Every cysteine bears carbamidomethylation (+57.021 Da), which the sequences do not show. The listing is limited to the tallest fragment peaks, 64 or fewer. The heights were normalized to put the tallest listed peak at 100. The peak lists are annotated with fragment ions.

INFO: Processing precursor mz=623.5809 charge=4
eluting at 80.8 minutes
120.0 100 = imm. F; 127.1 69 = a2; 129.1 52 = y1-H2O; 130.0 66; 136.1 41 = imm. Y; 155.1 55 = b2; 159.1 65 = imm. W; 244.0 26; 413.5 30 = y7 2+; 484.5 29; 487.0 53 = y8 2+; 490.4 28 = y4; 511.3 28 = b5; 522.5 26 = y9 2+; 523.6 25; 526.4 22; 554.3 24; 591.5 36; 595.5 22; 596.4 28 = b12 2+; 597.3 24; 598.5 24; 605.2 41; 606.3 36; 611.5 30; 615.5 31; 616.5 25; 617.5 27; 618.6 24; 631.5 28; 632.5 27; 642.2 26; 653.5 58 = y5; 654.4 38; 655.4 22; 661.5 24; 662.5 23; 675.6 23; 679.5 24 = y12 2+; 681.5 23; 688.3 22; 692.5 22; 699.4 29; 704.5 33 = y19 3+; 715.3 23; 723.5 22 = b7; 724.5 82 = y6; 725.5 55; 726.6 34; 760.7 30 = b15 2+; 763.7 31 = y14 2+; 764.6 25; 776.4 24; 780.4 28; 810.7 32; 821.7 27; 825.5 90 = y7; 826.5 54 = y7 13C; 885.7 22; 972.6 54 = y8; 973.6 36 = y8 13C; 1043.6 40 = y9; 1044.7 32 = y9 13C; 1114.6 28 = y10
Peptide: GPLNEVLKDPAGWAAFTAYNTKK
Reliability: 99%
Calculated monoisotopic mass: 2490.2907 Da
Precursor error: +1.5 ppm
Source protein: Uncharacterized protein (TGME49_275650, S8GTL7)
Stretches of unproven order: G1-P2, L3-N4, V6-L7, K8-D9, P10-A11, N20-K23

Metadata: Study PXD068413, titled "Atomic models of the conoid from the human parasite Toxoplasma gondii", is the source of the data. Sample source (organism): Toxoplasma gondii. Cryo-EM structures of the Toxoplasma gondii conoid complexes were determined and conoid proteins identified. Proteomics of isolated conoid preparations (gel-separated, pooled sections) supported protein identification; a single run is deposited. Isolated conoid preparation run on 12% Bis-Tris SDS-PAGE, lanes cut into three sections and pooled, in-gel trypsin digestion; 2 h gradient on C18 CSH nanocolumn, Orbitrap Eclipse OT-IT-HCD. enzyme=trypsin. MS/MS acquired on Orbitrap Eclipse. Fragment masses are of low resolution, good to about 0.5 m/z.